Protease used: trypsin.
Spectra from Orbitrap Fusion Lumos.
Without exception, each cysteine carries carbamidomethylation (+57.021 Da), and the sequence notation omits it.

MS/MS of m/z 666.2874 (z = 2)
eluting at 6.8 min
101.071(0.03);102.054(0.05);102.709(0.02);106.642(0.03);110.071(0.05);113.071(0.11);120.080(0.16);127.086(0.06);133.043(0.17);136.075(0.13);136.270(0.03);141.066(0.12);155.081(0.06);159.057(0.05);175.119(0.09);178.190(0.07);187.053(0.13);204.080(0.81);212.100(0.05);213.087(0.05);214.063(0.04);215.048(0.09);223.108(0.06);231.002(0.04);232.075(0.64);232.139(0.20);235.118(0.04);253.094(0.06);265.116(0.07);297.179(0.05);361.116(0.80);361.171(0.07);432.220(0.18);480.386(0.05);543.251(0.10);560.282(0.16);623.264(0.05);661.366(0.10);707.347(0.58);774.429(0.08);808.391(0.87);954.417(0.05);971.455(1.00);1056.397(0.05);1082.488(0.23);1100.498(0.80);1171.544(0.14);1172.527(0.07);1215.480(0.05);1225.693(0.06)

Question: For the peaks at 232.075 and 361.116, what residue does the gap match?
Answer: The observed gap, 129.041, agrees with the residue mass of glutamate (E), 129.043.

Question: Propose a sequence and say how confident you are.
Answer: CAEYTFQAEGR (firm, 99%)

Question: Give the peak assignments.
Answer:
101.071: Imm-Q
102.054: Imm-E
120.080: Imm-F
133.043: a1+
136.075: Imm-Y
175.119: y1+
204.080: a2+
214.063: b2-H2O+
232.075: b2+
232.139: y2+
265.116: int YT
361.116: b3+
432.220: y4+
543.251: y5-NH3+
560.282: y5+
707.347: y6+
808.391: y7+
971.455: y8+
1082.488: y9-H2O+
1100.498: y9+
1171.544: y10+

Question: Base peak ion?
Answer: m/z 971.455: y8+, the last 8 residues (YTFQAEGR), charge 1+.

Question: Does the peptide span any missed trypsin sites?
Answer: Missed sites: 0.

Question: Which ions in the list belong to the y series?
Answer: y1, y2, y4, y5, y6, y7, y8, y9 and y10.